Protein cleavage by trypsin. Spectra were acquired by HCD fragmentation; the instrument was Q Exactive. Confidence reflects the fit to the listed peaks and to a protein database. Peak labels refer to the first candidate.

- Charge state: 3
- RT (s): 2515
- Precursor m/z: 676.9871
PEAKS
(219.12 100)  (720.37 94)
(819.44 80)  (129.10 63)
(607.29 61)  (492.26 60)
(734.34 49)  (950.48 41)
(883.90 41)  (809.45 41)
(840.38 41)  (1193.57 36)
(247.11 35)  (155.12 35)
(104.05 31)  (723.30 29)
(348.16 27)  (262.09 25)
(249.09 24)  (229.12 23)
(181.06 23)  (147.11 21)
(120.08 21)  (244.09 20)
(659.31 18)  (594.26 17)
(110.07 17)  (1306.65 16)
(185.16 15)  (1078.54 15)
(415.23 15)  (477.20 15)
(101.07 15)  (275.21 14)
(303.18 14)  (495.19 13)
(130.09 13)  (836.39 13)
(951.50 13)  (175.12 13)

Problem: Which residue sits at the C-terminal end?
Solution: Residue: lysine (K).

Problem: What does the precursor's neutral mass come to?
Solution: 2027.939 Da, from (m/z − 1.00728) × 3.

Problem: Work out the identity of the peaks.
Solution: 147.11 y1 +K | 275.21 y2 +K | 492.26 y4 +GC(cam) | 607.29 y5 +D | 720.37 y6 +I | 819.44 y7 +V | 950.48 y8 +M | 1078.54 y9 +Q | 1193.57 y10 +D | 1306.65 y11 +I | 247.11 b2 +M(ox)V | 348.16 b3 +T | 495.19 b4 +M(ox) | 594.26 b5 +V | 723.30 b6 +E | 836.39 b7 +I | 129.10 y1-H2O | 130.09 y1-NH3 | 659.31 b6-CH4SO | 219.12 a2 | 229.12 internal-VE | 244.09 internal-DQ | 249.09 internal-TM(ox) | 477.20 internal-TM(ox)VE | 101.07 imm Q | 104.05 imm M

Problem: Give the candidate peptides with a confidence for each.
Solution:
  M(ox)VTM(ox)VEIDQMVIDGC(cam)KK: 0.99

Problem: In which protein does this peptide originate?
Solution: Spermine synthase (SMS, P52788), residues 215 to 231.

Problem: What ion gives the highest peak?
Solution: mz=219.12; ion=a2; description=the first 2 residues (MV), charge 1+, minus CO

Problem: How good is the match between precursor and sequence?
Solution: Error -0.3 ppm vs. calculated m/z 676.9873.

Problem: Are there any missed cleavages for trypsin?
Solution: n = 1; after K16.